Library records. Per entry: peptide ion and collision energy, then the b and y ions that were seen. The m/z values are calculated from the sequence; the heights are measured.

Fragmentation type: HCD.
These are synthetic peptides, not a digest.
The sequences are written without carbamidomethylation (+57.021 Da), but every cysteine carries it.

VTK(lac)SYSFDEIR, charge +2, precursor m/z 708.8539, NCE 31
(175.119 147) <y1>
(201.123 193) <b2>
(288.203 188) <y2>
(401.239 57) <b3>
(417.246 148) <y3>
(465.222 4) <y7²⁺>
(488.271 40) <b4>
(500.735 3) <b8²⁺>
(532.273 94) <y4>
(608.796 64) <y9²⁺>
(621.798 1) <b10²⁺>
(659.320 39) <y10²⁺>
(679.341 138) <y5>
(738.367 3) <b6>
(766.373 395) <y6>
(929.436 437) <y7>
(1000.462 4) <b8>
(1016.468 999) <y8>
(1129.505 5) <b9>
(1216.584 257) <y9>
(1242.589 1) <b10>
(1317.632 44) <y10>

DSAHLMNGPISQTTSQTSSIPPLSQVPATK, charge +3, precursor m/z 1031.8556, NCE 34
(147.113 31) <y1>
(248.160 57) <y2>
(411.162 107) <b4>
(416.250 284) <y4>
(470.777 43) <y9²⁺>
(515.319 54) <y5>
(519.303 254) <y10²⁺>
(524.246 124) <b5>
(643.377 24) <y6>
(655.287 77) <b6>
(676.817 27) <b13²⁺>
(730.409 80) <y7>
(769.330 74) <b7>
(826.351 90) <b8>
(843.493 22) <y8>
(940.546 85) <y9>
(1036.488 178) <b10>
(1037.599 999) <y10>
(1123.520 50) <b11>
(1150.683 28) <y11>
(1237.715 38) <y12>
(1251.579 58) <b12>
(1324.747 36) <y13>
(1352.626 45) <b13>
(1453.674 27) <b14>
(1540.706 37) <b15>

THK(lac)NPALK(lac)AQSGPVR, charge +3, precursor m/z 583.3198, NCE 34
(175.119 266) <y1>
(186.124 16) <y3²⁺>
(214.634 21) <y4²⁺>
(239.114 112) <b2>
(274.187 22) <y2>
(277.140 32) <b4²⁺>
(322.180 25) <y6²⁺>
(325.666 106) <b5²⁺>
(361.185 91) <b6²⁺>
(371.240 60) <y3>
(428.262 277) <y4>
(439.230 175) <b3>
(457.756 44) <y8²⁺>
(515.294 624) <y5>
(517.785 144) <b8²⁺>
(553.273 684) <b4>
(598.343 36) <y11²⁺>
(643.352 612) <y6>
(650.326 28) <b5>
(714.389 999) <y7>
(721.363 343) <b6>
(834.447 330) <b7>
(914.505 461) <y8>
(1027.589 280) <y9>
(1034.563 74) <b8>
(1105.600 48) <b9>